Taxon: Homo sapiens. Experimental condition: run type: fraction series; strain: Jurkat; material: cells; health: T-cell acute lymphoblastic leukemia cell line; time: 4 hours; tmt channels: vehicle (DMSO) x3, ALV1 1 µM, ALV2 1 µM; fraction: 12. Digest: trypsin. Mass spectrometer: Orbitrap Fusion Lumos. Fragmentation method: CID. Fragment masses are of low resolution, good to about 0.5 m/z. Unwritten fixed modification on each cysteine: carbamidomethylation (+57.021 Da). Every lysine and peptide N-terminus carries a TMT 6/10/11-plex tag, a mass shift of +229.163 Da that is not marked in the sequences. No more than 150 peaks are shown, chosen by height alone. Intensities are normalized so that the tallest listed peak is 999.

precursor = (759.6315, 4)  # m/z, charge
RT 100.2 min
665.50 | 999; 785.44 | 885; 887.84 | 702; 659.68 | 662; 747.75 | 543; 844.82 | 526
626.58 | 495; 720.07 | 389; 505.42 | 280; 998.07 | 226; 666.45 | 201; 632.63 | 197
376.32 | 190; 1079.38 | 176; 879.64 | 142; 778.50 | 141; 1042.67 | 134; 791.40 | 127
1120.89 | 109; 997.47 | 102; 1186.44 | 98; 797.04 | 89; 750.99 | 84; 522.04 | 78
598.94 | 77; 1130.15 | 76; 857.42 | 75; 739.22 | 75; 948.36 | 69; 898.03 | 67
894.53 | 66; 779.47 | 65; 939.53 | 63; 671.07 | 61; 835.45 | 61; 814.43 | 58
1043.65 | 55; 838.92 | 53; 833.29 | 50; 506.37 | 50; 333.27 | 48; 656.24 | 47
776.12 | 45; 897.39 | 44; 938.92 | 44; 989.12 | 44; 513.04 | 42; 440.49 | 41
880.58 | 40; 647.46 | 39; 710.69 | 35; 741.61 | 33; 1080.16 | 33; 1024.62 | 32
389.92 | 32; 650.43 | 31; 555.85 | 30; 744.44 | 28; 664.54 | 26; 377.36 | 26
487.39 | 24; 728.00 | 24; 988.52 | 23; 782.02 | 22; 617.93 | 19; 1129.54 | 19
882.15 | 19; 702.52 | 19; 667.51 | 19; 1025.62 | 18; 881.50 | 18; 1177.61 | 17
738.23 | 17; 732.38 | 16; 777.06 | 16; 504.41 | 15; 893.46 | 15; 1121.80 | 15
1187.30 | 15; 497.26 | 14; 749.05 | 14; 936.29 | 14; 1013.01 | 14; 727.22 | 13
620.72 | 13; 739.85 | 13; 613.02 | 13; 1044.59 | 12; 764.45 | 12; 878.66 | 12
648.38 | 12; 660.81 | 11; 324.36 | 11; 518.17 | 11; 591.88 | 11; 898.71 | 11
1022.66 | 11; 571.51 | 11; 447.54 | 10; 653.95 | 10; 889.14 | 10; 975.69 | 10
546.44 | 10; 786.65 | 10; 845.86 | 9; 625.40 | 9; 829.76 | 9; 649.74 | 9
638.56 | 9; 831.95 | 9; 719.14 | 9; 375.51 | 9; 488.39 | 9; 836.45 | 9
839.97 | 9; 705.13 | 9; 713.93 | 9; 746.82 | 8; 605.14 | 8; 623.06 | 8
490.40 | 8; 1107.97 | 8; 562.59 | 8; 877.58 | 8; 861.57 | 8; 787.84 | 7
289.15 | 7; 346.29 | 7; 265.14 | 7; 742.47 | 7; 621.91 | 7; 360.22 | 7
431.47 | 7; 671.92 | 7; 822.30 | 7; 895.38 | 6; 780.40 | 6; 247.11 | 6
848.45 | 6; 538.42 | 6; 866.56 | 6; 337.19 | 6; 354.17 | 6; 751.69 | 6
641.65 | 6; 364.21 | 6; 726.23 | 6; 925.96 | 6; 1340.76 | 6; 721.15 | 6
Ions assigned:
376.32  y(1) +K
505.42  y(2) +E
665.50  y(3) +C
333.27  y(3)++
778.50  y(4) +L
389.92  y(4)++
879.64  y(5) +T
440.49  y(5)++
1042.67  y(6) +Y
522.04  y(6)++
671.07  b(9)++
632.63  b(14)+++
997.47  b(15)++ +V
1186.44  b(18)++ +YTL
844.82  b(19)+++ +C
487.39  y(2)-H2O
647.46  y(3)-H2O
1024.62  y(6)-H2O
1120.89  b(17)-H2O++
1079.38  b(16)++ or y(16)-H2O++
488.39  y(2)-H2O isotope
506.37  y(2) isotope
648.38  y(3)-H2O isotope
666.45  y(3) isotope
779.47  y(4) isotope
880.58  y(5) isotope
1025.62  y(6)-H2O isotope
1043.65  y(6) isotope
Match: M[Oxidation]YSHPLHNDPNLETVYTLCEK [0.99]
Formula: C128[13C]8H209N31[15N]2O41S2; Calculated mass: 3034.4934 Da; Mass error: +1.1 ppm; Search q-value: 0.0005; Protein match: Exosome RNA helicase MTR4 (MTREX, P42285); Precursor neutral mass: 3034.497 Da; Stretches of unproven order: M1-D9, P10-T14